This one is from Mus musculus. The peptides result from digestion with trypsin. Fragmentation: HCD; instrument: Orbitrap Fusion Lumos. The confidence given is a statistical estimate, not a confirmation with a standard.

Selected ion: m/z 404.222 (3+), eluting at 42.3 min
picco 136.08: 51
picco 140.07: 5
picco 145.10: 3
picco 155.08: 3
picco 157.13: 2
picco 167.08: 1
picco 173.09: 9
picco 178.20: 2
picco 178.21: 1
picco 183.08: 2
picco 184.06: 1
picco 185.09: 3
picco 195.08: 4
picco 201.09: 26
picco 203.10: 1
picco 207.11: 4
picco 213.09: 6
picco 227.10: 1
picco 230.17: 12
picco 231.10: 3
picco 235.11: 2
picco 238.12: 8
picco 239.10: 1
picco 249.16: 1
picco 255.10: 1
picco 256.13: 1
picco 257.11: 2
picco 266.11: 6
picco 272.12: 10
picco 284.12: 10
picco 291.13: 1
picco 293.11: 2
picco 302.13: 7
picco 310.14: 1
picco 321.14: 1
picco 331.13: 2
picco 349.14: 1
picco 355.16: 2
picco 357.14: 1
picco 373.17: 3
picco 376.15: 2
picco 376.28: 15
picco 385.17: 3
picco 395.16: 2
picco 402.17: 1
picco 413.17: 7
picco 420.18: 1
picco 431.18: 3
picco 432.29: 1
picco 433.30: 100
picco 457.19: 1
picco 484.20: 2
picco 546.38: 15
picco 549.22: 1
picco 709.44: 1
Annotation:
376.28: y1 +K[TMT6plex]
433.30: y2 +G
546.38: y3 +L
709.44: y4 +Y
231.10: b2 +ET
302.13: b3 +A
431.18: b4 +E
213.09: b2-H2O
284.12: b3-H2O
413.17: b4-H2O
484.20: b5-H2O
203.10: a2
145.10: internal TA-CO
155.08: internal TA-H2O
173.09: internal TA
183.08: internal AE-H2O
201.09: internal AE
207.11: internal AY-CO
235.11: internal AY
272.12: internal AEA
373.17: internal TAEA
136.08: imm Y
230.17: whole tag
Plausible peptides:
* ETAEAYLGK[TMT6plex] (prob. 0.99)
Chemical formula: C51[13C]4H88N11[15N]O18
Theoretical neutral mass: 1209.6444 Da
Species: Mus musculus